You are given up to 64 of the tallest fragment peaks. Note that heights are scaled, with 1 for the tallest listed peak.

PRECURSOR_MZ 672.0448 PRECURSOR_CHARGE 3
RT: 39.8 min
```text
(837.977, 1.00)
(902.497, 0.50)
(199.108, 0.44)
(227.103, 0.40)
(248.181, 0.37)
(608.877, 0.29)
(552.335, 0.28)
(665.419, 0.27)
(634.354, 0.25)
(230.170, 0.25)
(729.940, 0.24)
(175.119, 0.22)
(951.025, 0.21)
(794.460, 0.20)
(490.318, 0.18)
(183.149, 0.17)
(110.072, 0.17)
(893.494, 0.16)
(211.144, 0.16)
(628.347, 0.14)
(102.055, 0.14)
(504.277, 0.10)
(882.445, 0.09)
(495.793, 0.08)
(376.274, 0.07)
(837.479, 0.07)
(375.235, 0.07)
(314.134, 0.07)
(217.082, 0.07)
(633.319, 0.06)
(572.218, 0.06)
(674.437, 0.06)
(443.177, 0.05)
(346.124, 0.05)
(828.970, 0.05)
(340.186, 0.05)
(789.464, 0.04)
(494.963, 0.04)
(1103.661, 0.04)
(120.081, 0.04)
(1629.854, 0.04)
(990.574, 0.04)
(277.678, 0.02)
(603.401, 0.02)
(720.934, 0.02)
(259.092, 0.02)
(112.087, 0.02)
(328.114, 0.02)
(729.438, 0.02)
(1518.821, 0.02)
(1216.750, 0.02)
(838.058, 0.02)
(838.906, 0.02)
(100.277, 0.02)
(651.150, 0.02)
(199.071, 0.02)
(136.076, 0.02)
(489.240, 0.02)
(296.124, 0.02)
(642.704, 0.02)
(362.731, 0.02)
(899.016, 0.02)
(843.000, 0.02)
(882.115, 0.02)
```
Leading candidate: LPESEELLLK(+229.16)EETVR
Confidence in the match: secure, 99%
Modifications: a TMT 6/10/11-plex tag on K10
Calculated monoisotopic mass: 2013.1197 Da
Matched intensity: 79%
Order taken from the database: T13-V14
Annotation: 175.119 (y1+); 375.235 (y3+); 504.277 (y4+); 633.319 (y5+); 990.574 (y6+); 495.793 (y6++); 1103.661 (y7+); 552.335 (y7++); 1216.750 (y8+); 608.877 (y8++); 665.419 (y9++); 729.940 (y10++); 794.460 (y11++); 837.977 (y12++); 902.497 (y13++); 951.025 (y14++); 634.354 (y14+++); 211.144 (b2+); 340.186 (b3+); 720.934 (y10-H2O++); 828.970 (y12-H2O++); 893.494 (y13-H2O++); 183.149 (a2+); 199.071 (int. ES-H2O); 199.108 (int. PE-CO); 217.082 (int. ES); 227.103 (int. PE); 259.092 (int. EE); 296.124 (int. PES-H2O); 314.134 (int. PES); 328.114 (int. ESE-H2O); 346.124 (int. ESE); 443.177 (int. PESE); 572.218 (int. PESEE); 729.438 (int. LK(+229.16)EE); 102.055 (imm(E)); 112.087 (imm(R-NH3)); 230.170 (cleaved tag)

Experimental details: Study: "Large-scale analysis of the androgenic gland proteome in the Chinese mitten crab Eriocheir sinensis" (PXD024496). The biological source of the sample is Eriocheir sinensis. The sample: material: androgenic gland. The digesting enzyme was trypsin. Tandem mass spectra were obtained on Q Exactive HF by means of HCD fragmentation.